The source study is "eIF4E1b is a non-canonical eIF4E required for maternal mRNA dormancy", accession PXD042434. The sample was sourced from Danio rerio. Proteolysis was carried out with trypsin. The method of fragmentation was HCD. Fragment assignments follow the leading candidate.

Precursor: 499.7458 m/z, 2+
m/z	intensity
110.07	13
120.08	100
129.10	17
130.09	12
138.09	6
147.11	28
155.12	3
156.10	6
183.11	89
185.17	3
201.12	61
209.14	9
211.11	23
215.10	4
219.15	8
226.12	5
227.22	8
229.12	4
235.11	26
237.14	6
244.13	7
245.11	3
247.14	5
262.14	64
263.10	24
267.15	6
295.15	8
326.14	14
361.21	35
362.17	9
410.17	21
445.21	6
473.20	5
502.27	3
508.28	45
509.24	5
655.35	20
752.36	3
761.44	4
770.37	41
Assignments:
y1	147.11
y2	262.14
y3	361.21
y4	508.28
y5	655.35
y6	770.37
b2	229.12
y1-H2O	129.10
y1-NH3	130.09
y2-H2O	244.13
y2-NH3	245.11
y6-H2O	752.36
b2-H2O	211.11
b3-H2O	326.14
b4-H2O	473.20
a2	201.12
int(VD)	215.10
int(FV-CO)	219.15
int(DF-CO)	235.11
int(FV)	247.14
int(DF)	263.10
int(FF-CO)	267.15
int(FF)	295.15
int(VDF)	362.17
int(DFF)	410.17
int(VDFF)	509.24
immonium F	120.08
Peptide call: EVDFFVDK
Estimated confidence: 99%
Other candidates: none
Formula: C47H67N9O15
Monoisotopic mass: 997.4757 Da
Mass error: +1.4 ppm
Share of listed intensity explained: 79%
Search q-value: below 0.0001
Protein: Coatomer subunit delta (arcn1b, Q7ZU89)
Protein positions: 233-240
Organism: Danio rerio